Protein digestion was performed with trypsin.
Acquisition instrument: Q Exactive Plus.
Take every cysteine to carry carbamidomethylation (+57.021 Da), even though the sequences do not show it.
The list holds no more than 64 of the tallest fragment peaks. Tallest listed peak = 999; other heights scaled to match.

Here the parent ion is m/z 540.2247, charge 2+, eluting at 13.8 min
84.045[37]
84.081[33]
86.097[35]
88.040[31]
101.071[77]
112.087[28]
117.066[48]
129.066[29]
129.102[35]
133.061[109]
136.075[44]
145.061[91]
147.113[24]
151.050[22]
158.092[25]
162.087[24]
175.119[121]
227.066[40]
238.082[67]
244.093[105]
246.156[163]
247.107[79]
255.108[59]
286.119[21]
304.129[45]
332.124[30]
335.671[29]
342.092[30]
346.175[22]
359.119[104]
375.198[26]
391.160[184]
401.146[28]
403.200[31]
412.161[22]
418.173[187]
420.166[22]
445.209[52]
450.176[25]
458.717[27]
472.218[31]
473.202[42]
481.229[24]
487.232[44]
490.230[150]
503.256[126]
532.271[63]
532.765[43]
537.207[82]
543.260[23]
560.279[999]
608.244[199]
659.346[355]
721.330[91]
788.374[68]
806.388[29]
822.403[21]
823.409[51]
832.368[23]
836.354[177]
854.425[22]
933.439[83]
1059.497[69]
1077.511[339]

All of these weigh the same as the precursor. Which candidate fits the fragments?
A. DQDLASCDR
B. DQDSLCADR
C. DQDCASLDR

A - DQDLASCDR. Count of matched b and y ions: 8 for A, 5 for B and 5 for C.

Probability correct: 0.99
Annotation:
* 84.045 = imm(Q-NH3)
* 86.097 = imm(L/I)
* 88.040 = a1
* 101.071 = imm(Q)
* 112.087 = imm(R-NH3)
* 158.092 = y1-NH3
* 175.119 = y1
* 227.066 = b2-NH3
* 244.093 = b2
* 342.092 = b3-NH3
* 359.119 = b3
* 450.176 = y3
* 537.207 = y4
* 608.244 = y5
* 721.330 = y6
* 836.354 = y7